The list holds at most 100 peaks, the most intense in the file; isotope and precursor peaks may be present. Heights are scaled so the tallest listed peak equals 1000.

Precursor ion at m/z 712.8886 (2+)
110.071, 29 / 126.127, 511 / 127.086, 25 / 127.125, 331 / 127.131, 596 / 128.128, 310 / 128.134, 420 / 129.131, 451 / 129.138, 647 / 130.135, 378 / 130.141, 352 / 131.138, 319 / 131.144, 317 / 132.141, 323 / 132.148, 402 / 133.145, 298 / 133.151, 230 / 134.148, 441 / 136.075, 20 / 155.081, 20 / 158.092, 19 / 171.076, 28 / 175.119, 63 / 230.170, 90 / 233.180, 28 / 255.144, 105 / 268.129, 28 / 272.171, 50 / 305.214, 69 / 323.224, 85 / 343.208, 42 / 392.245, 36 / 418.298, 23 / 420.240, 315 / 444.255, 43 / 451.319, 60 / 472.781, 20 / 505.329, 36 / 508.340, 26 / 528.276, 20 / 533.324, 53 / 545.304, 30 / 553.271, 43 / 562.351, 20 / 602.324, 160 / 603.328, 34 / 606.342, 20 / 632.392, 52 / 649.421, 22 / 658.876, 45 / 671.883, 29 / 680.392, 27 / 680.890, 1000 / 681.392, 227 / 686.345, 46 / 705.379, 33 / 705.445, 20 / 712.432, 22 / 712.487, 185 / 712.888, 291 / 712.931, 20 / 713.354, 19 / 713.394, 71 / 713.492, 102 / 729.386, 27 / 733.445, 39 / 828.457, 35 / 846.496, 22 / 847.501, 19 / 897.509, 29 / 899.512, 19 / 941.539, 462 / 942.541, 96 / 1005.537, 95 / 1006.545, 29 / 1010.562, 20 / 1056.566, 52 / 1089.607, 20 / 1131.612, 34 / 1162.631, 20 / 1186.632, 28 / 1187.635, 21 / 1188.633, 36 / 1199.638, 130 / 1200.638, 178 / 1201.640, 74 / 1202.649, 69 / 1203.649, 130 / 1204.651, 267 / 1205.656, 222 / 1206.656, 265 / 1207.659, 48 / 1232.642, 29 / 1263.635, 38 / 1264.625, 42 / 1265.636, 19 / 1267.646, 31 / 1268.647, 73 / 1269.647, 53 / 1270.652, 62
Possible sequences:
1. (tmtpro)-N(deam)LVTM(ox)TTAPR - 0.99
Elemental formula: C54[13C]7H106N14[15N]2O20S
Calculated mass: 1423.7666 Da
Mass error: -2.7 ppm
Matched intensity: 75%
Cleavages seen: 9 of 9
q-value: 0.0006
Protein match: Amine oxidase [copper-containing] 3 (AOC3, Q16853)
Organism: Homo sapiens
Measured neutral mass: 1423.763 Da
Matched peaks: 175.12 y1+, 272.17 y2+, 343.21 y3+, 444.26 y4+, 545.30 y5+, 1005.54 y9+, 420.24 b1+, 533.32 b2+, 632.39 b3+, 733.45 b4+, 158.09 y1-NH3+, 255.14 y2-NH3+, 528.28 y5-NH3+, 729.39 y7-CH4SO+, 828.46 y8-CH4SO+, 941.54 y9-CH4SO+, 1089.61 b8-CH4SO+, 1232.64 b9-H2O+, 392.25 a1+, 505.33 a2+, 705.45 a4+, 680.89 precursor-CH4SO++, 712.89 precursor++, 305.21 cleaved tag, 126.13 tag reporter, 127.13 tag reporter, 127.13 tag reporter, 128.13 tag reporter, 128.13 tag reporter, 129.13 tag reporter, 129.14 tag reporter, 130.14 tag reporter, 130.14 tag reporter, 131.14 tag reporter, 131.14 tag reporter, 132.14 tag reporter, 132.15 tag reporter, 133.15 tag reporter, 133.15 tag reporter, 134.15 tag reporter, 681.39 precursor-CH4SO++ 13C, 713.39 precursor++ 13C, 942.54 y9-CH4SO+ 13C, 1006.55 y9+ 13C

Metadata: Species of origin: Homo sapiens. Proteins were cut into peptides with trypsin. The spectra come from Orbitrap Exploris 480, and fragmentation was by HCD.